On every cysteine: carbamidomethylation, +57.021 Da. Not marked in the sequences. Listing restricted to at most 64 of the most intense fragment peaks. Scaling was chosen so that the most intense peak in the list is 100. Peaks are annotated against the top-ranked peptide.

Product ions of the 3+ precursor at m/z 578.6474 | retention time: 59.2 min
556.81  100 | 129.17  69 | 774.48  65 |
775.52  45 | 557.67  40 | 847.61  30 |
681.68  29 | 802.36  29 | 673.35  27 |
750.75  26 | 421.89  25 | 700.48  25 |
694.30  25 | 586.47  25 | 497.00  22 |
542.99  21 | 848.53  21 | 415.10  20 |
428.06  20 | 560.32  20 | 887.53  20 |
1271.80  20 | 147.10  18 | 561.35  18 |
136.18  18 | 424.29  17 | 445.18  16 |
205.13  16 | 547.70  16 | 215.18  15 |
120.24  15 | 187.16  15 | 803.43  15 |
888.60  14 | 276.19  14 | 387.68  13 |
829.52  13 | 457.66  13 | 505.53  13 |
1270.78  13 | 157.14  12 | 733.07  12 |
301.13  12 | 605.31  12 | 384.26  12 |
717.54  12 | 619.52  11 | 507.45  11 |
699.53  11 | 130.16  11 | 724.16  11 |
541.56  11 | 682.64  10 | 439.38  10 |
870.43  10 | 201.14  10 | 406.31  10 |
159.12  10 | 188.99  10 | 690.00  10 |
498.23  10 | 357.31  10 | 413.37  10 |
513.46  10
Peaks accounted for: Imm-F at 120.24; y1-H2O at 129.17; y1 at 147.10; b2 at 188.99; b8 2+ at 424.29; y4 at 445.18; y5 at 560.32; y6 at 673.35; y7 at 774.48; b8 at 847.61; b8 13C at 848.53; y8 at 887.53; y8 13C at 888.60; y12 at 1270.78
Matches: {"MGFKPGTQITLDNALK": "98%"}
PTMs: none; Elemental formula: C77H128N20O23S; Theoretical neutral mass: 1732.9182 Da; Error: +1.3 ppm; Explained intensity: 28%

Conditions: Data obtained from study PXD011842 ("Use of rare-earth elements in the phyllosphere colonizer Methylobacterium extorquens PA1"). The biological source of the sample is Methylorubrum extorquens PA1. Conditions of this sample: strain: PA1; material: bacterial cells. Proteolytic enzyme: trypsin. Recorded with HCD fragmentation (instrument: Orbitrap Fusion). Fragment tolerance: 0.5 m/z.